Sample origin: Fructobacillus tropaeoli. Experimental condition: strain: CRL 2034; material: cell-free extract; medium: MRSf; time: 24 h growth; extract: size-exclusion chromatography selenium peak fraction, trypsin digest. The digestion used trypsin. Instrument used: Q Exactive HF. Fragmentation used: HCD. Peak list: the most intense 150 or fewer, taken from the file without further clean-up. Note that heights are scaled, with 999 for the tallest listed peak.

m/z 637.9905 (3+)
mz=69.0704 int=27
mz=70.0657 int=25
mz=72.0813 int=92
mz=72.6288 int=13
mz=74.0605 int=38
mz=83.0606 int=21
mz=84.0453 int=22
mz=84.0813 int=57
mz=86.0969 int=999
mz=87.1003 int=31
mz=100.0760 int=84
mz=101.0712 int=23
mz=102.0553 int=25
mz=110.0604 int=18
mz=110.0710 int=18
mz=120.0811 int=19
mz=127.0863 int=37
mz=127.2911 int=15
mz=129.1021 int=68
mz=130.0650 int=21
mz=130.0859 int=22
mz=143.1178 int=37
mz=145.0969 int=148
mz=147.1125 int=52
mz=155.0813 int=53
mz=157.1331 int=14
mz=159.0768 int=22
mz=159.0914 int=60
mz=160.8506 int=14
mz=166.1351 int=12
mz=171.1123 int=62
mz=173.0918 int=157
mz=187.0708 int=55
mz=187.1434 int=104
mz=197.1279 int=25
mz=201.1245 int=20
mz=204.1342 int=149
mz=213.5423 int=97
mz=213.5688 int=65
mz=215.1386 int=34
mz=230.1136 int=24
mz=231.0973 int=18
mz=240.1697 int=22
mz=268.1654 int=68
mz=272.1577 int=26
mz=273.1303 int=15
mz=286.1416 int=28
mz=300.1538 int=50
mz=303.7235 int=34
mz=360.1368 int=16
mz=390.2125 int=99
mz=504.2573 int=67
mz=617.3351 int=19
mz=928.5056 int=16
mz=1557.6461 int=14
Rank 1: ATIGEVGNSEHSLINWGK (high)
Mods: none
Chemical formula: C83H130N24O28
Calculated mass: 1910.9486 Da
Intensity explained: 80%
Bonds covered: 6 of 17
From protein: Large ribosomal subunit protein uL2 (rplB, A0A3F3HFL8)
Stretches of unproven order: A1-T2, I3-L13
Marked peaks:
ion	m/z
immonium V	72.0813
y1(2+)	74.0605
immonium E-18	84.0453
immonium K-17	84.0813
immonium L/I	86.0969
immonium L/I M+1	87.1003
immonium E	102.0553
immonium H	110.0710
y1-18	129.1021
y1-17	130.0859
int. IG-28	143.1178
a2	145.0969
y1	147.1125
b2-18	155.0813
int. GE-28	159.0768
immonium W	159.0914
int. IG	171.1123
b2	173.0918
int. GE	187.0708
int. TI-28	187.1434
int. TI-18	197.1279
int. SL	201.1245
y2	204.1342
int. TI	215.1386
b3-18	268.1654
int. TIG	272.1577
int. GEV	286.1416
int. IGE	300.1538
y3	390.2125
y4	504.2573
y5	617.3351